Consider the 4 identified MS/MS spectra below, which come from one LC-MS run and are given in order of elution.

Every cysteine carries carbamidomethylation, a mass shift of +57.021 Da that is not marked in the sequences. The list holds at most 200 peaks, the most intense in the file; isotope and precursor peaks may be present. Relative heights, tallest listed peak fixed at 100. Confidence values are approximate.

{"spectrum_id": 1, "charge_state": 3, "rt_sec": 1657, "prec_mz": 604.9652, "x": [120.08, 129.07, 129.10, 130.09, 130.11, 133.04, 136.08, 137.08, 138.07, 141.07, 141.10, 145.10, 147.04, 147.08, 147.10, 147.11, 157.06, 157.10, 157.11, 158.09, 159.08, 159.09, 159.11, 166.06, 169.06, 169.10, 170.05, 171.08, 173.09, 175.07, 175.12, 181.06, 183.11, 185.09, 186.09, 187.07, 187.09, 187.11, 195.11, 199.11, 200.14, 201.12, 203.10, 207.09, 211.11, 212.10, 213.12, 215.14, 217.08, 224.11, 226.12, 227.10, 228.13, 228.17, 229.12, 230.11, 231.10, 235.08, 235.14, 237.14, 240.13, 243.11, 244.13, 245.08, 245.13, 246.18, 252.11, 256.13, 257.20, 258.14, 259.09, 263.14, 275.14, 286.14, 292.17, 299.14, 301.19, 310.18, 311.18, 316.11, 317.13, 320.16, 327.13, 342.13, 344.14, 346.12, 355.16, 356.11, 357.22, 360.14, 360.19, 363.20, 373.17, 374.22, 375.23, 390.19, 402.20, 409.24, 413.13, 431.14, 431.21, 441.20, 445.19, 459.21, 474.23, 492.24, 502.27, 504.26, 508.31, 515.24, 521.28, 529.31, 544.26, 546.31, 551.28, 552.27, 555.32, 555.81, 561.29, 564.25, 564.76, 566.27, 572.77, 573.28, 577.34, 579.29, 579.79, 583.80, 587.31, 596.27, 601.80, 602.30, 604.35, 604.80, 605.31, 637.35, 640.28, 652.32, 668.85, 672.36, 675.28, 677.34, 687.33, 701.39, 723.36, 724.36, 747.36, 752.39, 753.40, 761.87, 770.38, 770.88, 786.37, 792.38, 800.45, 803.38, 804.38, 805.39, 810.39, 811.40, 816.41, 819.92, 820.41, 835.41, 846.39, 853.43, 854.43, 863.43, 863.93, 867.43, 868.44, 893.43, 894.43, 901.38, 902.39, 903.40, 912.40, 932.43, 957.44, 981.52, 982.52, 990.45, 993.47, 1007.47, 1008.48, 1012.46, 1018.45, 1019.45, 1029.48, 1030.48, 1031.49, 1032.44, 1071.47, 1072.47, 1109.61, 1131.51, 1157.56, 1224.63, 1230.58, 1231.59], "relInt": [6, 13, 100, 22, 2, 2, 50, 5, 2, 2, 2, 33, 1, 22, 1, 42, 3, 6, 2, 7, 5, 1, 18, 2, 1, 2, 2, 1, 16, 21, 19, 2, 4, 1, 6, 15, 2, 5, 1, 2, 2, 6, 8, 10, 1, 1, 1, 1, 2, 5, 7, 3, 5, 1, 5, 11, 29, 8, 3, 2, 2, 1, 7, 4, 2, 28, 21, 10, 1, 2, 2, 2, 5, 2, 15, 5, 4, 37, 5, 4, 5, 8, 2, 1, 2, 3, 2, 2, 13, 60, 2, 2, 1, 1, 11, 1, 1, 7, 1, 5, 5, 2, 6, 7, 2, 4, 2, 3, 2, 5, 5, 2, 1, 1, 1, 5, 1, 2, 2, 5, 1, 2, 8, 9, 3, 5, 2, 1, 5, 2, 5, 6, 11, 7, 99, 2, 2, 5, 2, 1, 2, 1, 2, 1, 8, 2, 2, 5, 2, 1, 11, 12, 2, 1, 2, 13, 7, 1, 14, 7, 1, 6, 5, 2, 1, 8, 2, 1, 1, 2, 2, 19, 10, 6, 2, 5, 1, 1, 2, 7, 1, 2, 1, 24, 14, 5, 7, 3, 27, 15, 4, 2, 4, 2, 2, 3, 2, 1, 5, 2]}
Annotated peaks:
147.11,y1
546.31,y4
803.38,y6
402.20,y6^2
932.43,y7
1029.48,y8
515.24,y8^2
579.29,y9^2
820.41,y13^2
173.09,b2
230.11,b3
492.24,b5
129.10,y1-18
130.09,y1-17
258.14,y2-18
373.17,y3-17
187.09,y3-17^2
1012.46,y8-17
212.10,b3-18
474.23,b5-18
863.43,b8-17
145.10,a2
228.13,internal AGV
320.16,internal GVY
133.04,immonium C(cam)
136.08,immonium Y
130.11,y1-18 iso1
137.08,immonium Y iso1
579.79,y9^2 iso1
804.38,y6 iso1
805.39,y6 iso2
1030.48,y8 iso1
1031.49,y8 iso2
Hits:
  TAGVYYKPEPCRNEK isolated at M+1 - confident, 99%
Modified residues: only the fixed ones | Formula: C79H122N22O25S | Monoisotopic mass: 1810.8672 Da

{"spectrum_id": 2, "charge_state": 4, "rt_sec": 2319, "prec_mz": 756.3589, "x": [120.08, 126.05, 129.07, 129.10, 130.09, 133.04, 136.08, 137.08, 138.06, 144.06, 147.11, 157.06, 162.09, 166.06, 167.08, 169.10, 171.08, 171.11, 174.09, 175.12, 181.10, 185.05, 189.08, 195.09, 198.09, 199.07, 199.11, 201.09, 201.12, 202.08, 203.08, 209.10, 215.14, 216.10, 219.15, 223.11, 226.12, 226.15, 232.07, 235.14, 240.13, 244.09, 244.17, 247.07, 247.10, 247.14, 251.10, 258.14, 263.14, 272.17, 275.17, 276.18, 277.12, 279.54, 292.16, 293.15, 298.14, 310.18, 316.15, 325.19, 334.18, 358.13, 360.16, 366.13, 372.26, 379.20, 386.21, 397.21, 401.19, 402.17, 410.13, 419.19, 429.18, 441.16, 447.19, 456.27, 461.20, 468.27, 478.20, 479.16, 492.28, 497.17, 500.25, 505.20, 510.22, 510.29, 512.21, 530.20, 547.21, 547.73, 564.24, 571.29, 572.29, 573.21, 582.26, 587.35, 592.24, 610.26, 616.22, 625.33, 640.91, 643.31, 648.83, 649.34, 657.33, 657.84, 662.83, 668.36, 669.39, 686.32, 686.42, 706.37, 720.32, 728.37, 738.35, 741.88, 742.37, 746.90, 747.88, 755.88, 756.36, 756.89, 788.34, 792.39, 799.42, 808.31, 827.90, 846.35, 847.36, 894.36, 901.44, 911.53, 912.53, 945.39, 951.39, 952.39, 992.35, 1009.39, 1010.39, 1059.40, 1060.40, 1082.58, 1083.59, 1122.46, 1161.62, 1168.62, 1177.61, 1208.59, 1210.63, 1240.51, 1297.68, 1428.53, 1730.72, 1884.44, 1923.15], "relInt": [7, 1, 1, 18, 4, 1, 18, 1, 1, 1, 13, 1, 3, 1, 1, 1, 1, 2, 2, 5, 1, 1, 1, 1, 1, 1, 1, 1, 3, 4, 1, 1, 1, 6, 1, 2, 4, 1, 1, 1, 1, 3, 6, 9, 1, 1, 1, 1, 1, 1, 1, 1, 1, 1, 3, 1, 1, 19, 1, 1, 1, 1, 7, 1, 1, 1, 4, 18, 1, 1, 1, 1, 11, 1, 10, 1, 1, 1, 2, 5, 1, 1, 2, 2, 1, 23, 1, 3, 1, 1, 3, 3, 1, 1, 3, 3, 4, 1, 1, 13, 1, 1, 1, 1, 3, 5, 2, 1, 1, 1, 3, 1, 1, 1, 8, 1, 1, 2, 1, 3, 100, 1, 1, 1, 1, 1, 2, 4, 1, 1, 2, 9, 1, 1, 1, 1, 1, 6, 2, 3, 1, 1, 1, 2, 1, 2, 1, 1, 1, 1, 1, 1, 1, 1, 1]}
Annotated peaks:
147.11,y1
244.17,y2
372.26,y3
587.35,y5
686.42,y6
911.53,y8
456.27,y8^2
1082.58,y10
1210.63,y11
1297.68,y12
649.34,y12^2
741.88,y14^2
827.90,y16^2
901.44,y17^2
202.08,b2
894.36,b8
1009.39,b9
505.20,b9^2
1122.46,b10
129.10,y1-18
130.09,y1-17
226.15,y2-18
669.39,y6-17
185.05,b2-17
945.39,b9-64
992.35,b9-17
174.09,a2
756.36,precursor^4
358.13,internal GN(+0.98)GQ
419.19,internal VFGN(+0.98)
668.36,internal PQVSQK
120.08,immonium F
203.08,b2 iso1
1010.39,b9 iso1
1083.59,y10 iso1
Hits:
  NSSNKTM(+15.99)DDIVFGN(+0.98)GQSQGNPQVSQKPK - fairly confident, 85%
  another sequence or form - doubtful, 15%
Modified residues: oxidation on M7 and deamidation on N14 | Formula: C124H200N38O48S | Monoisotopic mass: 3021.4098 Da

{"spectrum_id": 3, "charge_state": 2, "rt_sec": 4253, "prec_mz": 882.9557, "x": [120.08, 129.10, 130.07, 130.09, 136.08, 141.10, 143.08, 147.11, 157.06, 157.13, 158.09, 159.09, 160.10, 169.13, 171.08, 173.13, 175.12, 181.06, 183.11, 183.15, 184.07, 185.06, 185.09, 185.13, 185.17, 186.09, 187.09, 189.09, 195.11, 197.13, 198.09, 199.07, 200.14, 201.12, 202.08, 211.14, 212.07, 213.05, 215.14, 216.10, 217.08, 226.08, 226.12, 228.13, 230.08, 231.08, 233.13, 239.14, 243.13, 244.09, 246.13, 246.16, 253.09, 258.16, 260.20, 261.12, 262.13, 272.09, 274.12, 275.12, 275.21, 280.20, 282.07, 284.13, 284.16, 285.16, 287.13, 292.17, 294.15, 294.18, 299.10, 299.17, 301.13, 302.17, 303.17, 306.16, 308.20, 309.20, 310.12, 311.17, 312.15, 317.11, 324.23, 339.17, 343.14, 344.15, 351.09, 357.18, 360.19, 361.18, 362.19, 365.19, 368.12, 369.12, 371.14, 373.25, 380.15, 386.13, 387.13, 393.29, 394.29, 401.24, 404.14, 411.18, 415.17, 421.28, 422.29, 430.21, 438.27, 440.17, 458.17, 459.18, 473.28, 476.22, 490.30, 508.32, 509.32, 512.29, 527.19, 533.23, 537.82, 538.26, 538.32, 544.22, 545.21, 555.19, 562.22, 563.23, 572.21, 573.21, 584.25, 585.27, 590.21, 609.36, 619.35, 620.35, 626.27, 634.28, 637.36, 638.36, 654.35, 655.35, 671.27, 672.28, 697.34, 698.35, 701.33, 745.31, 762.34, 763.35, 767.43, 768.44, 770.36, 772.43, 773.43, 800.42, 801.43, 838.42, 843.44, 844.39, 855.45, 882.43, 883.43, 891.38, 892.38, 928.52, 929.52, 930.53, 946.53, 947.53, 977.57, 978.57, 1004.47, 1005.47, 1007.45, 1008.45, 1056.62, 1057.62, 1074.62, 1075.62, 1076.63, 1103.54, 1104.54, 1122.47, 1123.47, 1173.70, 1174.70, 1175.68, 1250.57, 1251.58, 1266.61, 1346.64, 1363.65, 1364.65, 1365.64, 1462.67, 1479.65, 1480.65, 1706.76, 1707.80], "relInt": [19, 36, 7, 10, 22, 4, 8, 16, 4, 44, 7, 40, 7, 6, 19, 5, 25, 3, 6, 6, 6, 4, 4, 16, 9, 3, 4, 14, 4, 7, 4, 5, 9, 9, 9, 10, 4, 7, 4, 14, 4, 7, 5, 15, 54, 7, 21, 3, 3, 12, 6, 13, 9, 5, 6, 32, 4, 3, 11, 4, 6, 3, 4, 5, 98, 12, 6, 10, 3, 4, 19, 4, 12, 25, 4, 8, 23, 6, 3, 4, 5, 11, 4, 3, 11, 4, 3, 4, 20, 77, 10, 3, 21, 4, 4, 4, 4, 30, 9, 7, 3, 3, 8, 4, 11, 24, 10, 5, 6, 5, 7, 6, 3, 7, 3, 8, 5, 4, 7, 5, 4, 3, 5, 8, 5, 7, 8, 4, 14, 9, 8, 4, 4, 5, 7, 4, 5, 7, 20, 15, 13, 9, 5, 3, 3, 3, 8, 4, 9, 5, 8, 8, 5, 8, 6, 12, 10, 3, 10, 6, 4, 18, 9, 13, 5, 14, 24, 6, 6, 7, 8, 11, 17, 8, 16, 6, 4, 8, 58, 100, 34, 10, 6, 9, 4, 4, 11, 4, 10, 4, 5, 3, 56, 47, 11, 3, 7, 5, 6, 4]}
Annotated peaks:
147.11,y1
275.21,y2
438.27,y3
654.35,y5
767.43,y6
977.57,y8
1074.62,y9
537.82,y9^2
230.08,b2
317.11,b3
404.14,b4
129.10,y1-18
130.09,y1-17
212.07,b2-18
213.05,b2-17
299.10,b3-18
386.13,b4-18
572.21,b5-18
202.08,a2
294.18,internal VPP
308.20,internal PPI
324.23,internal PII
380.15,internal SEY
421.28,internal PPII
508.32,internal PPIIS
637.36,internal PPIISE
136.08,immonium Y
159.09,immonium W
160.10,immonium W iso1
231.08,b2 iso1
309.20,internal PPI iso1
387.13,b4-18 iso1
422.29,internal PPII iso1
509.32,internal PPIIS iso1
538.32,y9^2 iso1
573.21,b5-18 iso1
638.36,internal PPIISE iso1
655.35,y5 iso1
768.44,y6 iso1
978.57,y8 iso1
1075.62,y9 iso1
1076.63,y9 iso2
Hits:
  NDSSWVPPIISEYKK isolated at M+2 - confident, 99%
Modified residues: none | Formula: C81H123N19O25 | Monoisotopic mass: 1761.8938 Da

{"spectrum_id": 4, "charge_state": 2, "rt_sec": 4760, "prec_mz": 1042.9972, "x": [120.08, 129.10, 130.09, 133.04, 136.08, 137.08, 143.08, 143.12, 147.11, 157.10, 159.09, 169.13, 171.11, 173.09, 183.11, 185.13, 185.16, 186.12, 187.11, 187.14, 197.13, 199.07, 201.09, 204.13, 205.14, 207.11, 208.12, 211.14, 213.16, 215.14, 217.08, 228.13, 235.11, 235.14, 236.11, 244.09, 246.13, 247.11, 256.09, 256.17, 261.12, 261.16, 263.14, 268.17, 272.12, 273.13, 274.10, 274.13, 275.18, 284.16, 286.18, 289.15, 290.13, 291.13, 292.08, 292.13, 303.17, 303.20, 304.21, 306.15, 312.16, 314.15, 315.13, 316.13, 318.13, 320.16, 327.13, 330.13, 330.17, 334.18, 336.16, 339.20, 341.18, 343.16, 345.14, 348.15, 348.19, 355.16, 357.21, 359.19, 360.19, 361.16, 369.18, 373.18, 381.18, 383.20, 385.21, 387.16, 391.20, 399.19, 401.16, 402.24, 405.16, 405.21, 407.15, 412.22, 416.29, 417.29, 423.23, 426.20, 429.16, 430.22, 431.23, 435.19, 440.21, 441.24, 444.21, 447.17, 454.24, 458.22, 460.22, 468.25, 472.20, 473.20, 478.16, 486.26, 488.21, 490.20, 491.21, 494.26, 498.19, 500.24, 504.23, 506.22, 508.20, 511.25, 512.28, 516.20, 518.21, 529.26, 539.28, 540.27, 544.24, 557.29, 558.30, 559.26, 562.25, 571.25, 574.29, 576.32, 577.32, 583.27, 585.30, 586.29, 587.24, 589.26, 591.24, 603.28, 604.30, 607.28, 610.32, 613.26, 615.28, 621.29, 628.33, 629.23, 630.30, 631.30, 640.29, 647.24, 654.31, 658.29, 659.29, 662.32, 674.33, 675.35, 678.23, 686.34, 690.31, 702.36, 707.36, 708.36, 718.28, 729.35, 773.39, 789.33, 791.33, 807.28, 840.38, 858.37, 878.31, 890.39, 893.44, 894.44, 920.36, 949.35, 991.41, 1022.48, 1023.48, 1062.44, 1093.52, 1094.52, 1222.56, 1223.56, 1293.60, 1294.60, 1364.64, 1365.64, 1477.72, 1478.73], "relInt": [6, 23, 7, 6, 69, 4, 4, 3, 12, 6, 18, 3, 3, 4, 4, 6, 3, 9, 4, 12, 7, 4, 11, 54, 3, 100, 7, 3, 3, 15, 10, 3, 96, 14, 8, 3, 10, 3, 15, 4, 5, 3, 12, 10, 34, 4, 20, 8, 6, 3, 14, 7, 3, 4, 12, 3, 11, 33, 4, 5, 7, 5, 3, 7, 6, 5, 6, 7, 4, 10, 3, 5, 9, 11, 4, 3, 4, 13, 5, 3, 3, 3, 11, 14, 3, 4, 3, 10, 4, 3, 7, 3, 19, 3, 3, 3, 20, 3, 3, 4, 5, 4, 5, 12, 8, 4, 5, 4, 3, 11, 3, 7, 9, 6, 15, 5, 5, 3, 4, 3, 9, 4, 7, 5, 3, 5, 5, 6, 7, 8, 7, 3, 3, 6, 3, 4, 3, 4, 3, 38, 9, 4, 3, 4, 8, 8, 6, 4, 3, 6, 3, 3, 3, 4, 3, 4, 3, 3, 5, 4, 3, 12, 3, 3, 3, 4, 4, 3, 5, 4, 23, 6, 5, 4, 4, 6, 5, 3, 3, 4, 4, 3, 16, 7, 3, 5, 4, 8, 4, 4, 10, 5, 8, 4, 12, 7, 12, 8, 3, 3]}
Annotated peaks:
147.11,y1
204.13,y2
303.20,y3
416.29,y4
576.32,y5
707.36,y6
893.44,y7
1022.48,y8
1093.52,y9
1222.56,y10
1293.60,y11
1364.64,y12
1477.72,y13
235.11,b2
334.18,b3
391.20,b4
506.22,b5
129.10,y1-18
130.09,y1-17
186.12,y2-18
187.11,y2-17
286.18,y3-17
603.28,y10-17^2
488.21,b5-18
589.26,b6-18
773.39,b8-18
207.11,a2
143.08,internal AA
157.10,internal VG
173.09,internal AE-28
185.13,internal LA
185.16,internal LV-28
187.14,internal TL-28
197.13,internal TL-18
199.07,internal DT-18
201.09,internal AE
213.16,internal LV
215.14,internal TL
217.08,internal DT
235.14,internal YV-28
256.09,internal GDT-18
256.17,internal LAA
263.14,internal YV
272.12,internal VGD
274.10,internal GDT
290.13,internal WM-28
292.08,internal MC
312.16,internal DTL-18
316.13,internal EW
318.13,internal WM
320.16,internal YVG
330.13,internal EAE
330.17,internal DTL
343.16,internal AAEA
357.21,internal TLAA
385.21,internal LAAE
387.16,internal AEW
405.16,internal MCL
429.16,internal EWM-18
435.19,internal YVGD
447.17,internal EWM
478.16,internal WMC
504.23,internal MCLV
518.21,internal AEWM
591.24,internal WMCL
133.04,immonium C(cam)
136.08,immonium Y
159.09,immonium W
137.08,immonium Y iso1
205.14,y2 iso1
208.12,a2 iso1
236.11,b2 iso1
273.13,internal VGD iso1
304.21,y3 iso1
417.29,y4 iso1
577.32,y5 iso1
708.36,y6 iso1
894.44,y7 iso1
1023.48,y8 iso1
1094.52,y9 iso1
1223.56,y10 iso1
1294.60,y11 iso1
1365.64,y12 iso1
1478.73,y13 iso1
Hits:
  AYVGDTLAAEAEWMCLVGK isolated at M+1 - confident, 99%
Modified residues: only the fixed ones | Formula: C92H142N22O29S2 | Monoisotopic mass: 2082.9754 Da

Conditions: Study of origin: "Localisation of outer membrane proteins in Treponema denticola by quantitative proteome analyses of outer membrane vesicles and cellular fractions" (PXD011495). The sample under study is from Treponema denticola ATCC 35405. Conditions of this sample: strain: ATCC 35405. The protease used was trypsin. MS instrument: Q Exactive | fragmentation: HCD.